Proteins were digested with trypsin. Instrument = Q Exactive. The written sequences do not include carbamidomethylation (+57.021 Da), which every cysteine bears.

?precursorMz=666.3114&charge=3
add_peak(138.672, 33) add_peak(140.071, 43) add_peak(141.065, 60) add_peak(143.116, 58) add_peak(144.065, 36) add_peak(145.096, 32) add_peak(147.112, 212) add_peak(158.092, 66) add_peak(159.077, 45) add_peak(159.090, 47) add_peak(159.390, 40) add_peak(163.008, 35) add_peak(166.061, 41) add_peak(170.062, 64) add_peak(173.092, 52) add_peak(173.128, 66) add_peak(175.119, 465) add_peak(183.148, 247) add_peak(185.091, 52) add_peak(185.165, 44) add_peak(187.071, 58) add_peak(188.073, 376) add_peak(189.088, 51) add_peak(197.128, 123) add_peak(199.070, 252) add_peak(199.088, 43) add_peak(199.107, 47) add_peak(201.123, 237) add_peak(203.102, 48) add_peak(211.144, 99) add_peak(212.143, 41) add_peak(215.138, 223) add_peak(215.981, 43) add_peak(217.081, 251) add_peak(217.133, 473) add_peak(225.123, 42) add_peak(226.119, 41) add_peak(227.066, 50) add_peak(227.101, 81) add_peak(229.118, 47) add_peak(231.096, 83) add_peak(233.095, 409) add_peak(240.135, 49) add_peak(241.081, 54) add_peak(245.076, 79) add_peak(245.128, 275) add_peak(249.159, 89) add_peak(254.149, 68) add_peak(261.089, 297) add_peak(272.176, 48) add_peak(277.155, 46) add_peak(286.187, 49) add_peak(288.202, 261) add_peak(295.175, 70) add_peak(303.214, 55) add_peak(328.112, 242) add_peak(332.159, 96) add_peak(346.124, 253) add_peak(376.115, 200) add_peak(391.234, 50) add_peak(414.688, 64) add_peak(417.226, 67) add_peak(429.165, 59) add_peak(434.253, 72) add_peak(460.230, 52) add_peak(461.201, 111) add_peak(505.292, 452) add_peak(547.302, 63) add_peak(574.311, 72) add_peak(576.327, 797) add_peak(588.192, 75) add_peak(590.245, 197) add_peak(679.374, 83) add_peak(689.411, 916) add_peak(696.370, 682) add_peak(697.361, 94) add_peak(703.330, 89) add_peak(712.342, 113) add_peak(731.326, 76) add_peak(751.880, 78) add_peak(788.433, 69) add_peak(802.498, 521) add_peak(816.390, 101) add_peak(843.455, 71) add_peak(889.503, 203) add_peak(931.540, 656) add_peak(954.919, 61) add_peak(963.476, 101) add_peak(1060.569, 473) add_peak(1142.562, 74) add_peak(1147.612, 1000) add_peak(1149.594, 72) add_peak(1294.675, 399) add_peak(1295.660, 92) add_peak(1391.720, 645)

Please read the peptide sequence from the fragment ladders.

The precursor at m/z 666.3114 with charge 3+ has a neutral mass of 1995.912 Da.

y series, read from the C-terminus, beginning at water plus a proton (19.018):
y1 175.119: +156.101 = R
y2 303.214: +128.095 = K
y3 434.253: +131.039 = M
y4 505.292: +71.039 = A
y5 576.327: +71.035 = A
y6 689.411: +113.084 = L/I
y7 802.498: +113.087 = L/I
y8 931.540: +129.042 = E
y9 1060.569: +129.029 = E
y10 1147.612: +87.043 = S
y11 1294.675: +147.063 = F
y12 1391.720: +97.045 = P
From the final y ion to the whole peptide (MH+): 605.20 = a gap, left open

b ladder, read from the N-terminal end, beginning with a proton (1.007):
b2 261.089: +260.082 = a gap (could be E + M, in either order)
b3 376.115: +115.026 = D

Joining the ladders at b 376.115 and y 1391.720: 230.09 = a gap (could be E + T, or M + V, in either order)

Reading, N- to C-terminus: [260.082 Da]D[230.09 Da]PFSEELLAAMKR (unresolved stretches are given as masses). Any L could be I.

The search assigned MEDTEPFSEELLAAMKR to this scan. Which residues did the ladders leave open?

- ME: calculated 260.083, observed 260.082
- TE: calculated 230.090, observed 230.09
The whole peptide comes to 1995.928 Da, against 1995.912 measured.

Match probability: 0.90
Labelled peaks: {"158.09": "y1-NH3", "175.12": "y1", "189.09": "internal DT-CO", "199.07": "internal DT-H2O", "199.11": "internal EP-CO", "203.10": "internal TE-CO", "217.08": "internal DT", "217.13": "internal PF-CO", "227.07": "internal ED-H2O", "227.10": "internal EP", "231.10": "internal TE", "233.10": "a2", "245.08": "internal ED", "245.13": "internal PF", "261.09": "b2", "286.19": "y2-NH3", "303.21": "y2", "328.11": "internal EDT-H2O", "332.16": "internal PFS", "346.12": "internal EDT", "376.12": "b3", "417.23": "y3-NH3", "434.25": "y3", "461.20": "internal EPFS", "505.29": "y4", "574.31": "y10 2+", "576.33": "y5", "588.19": "b5-H2O", "590.25": "internal PFSEE", "689.41": "y6", "696.37": "y12 2+", "703.33": "internal PFSEEL", "751.88": "y13-H2O 2+", "802.50": "y7", "931.54": "y8", "1060.57": "y9", "1147.61": "y10", "1294.68": "y11", "1391.72": "y12"}